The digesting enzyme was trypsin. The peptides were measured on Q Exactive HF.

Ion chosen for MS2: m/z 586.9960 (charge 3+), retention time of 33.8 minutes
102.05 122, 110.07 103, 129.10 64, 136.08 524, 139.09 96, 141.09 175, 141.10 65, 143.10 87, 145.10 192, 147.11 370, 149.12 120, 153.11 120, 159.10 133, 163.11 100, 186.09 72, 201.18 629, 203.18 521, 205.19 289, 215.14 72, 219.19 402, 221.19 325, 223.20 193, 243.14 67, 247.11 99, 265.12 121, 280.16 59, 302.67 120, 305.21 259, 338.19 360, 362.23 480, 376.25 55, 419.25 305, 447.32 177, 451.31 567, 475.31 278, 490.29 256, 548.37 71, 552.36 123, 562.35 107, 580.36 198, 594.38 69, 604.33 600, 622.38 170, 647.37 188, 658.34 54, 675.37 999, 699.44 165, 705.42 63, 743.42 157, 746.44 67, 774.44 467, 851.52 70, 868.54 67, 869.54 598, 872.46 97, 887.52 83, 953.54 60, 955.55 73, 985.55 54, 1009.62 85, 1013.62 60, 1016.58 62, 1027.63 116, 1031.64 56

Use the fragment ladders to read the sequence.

Precursor record: m/z 586.9960 | charge 3+ | neutral mass 1757.966 Da.

From the C-terminus, the y series, with water plus one proton (19.018) as its origin:
y1 451.31: +432.29 = K(+304.21)
y2 580.36: +129.05 = E
y3 743.42: +163.06 = Y
y4 872.46: +129.04 = E
y5 985.55: +113.09 = L/I
From the last y ion up to MH+: 773.42 = a gap of unknown composition

From the N-terminus, the b series, with one proton (1.007) as its origin:
b1 419.25: +418.24 = N with the terminal +304.21
b2 490.29: +71.04 = A
b3 604.33: +114.04 = N
b4 675.37: +71.04 = A
b5 774.44: +99.07 = V
b6 887.52: +113.08 = L/I
b7 1016.58: +129.06 = E
Difference between MH+ less water and the last b ion: 724.38 = a gap of unknown composition

Record: peptide (itraq8)-NANAVIEYEK(itraq8), matched; mass 1757.977 Da, calculated. The mass differences alone cannot distinguish L from I.

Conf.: almost certain
Fragment annotation:
b4: 675.37
b3: 604.33
y1: 451.31
imm Y: 136.08
b5: 774.44
b1: 419.25
intact tag: 305.21
b2: 490.29
y2: 580.36
a4: 647.37
y3: 743.42
imm E: 102.05
y2-H2O: 562.35
y4: 872.46
b6: 887.52
a5: 746.44
b7: 1016.58
y5: 985.55
b4-NH3: 658.34